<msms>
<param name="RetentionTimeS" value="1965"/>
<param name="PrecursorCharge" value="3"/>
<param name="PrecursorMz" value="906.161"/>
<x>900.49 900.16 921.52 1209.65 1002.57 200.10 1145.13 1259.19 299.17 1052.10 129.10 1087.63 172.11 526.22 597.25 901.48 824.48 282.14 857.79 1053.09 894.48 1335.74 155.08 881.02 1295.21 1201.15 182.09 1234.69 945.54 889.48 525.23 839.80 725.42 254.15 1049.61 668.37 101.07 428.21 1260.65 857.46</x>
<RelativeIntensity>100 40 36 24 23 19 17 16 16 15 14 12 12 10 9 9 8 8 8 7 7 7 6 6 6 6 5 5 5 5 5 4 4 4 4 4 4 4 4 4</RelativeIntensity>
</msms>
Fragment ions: 921.52 -> y(8) | 1049.61 -> y(9) | 1234.69 -> y(11) | 1335.74 -> y(12) | 668.37 -> y(12)++ | 881.02 -> y(16)++ | 945.54 -> y(17)++ | 1002.57 -> y(18)++ | 1052.10 -> y(19)++ | 1087.63 -> y(20)++ | 1145.13 -> y(21)++ | 1209.65 -> y(22)++ | 1259.19 -> y(23)++ | 839.80 -> y(23)+++ | 200.10 -> b(2) | 299.17 -> b(3) | 428.21 -> b(4) | 129.10 -> y(1)-H2O | 1201.15 -> y(22)-NH3++ | 182.09 -> b(2)-H2O | 282.14 -> b(3)-NH3 | 525.23 -> b(5)-H2O | 526.22 -> b(5)-NH3 | 597.25 -> b(6)-NH3 | 889.48 -> b(17)-H2O++ | 101.07 -> a(1) | 172.11 -> a(2) | 900.16 -> prec-H2O+++ | 900.49 -> prec-NH3+++
Likeliest peptide: QAVEDAVNEIAKITGQKPSVTYARK (confidence 99%)
Modifications: none; Monoisotopic mass: 2715.4555 Da; Cleavages seen: 12 of 24; Protein: Large ribosomal subunit protein uL5 (rplE, B2UQM3); Organism: Akkermansia muciniphila; Measured neutral mass: 2715.461 Da

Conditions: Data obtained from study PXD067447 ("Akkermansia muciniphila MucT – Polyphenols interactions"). Species sampled: Akkermansia muciniphila ATCC BAA-835. Proteolysis: trypsin. The peptide ions were fragmented by HCD; the mass spectrometer was Orbitrap Exploris 480.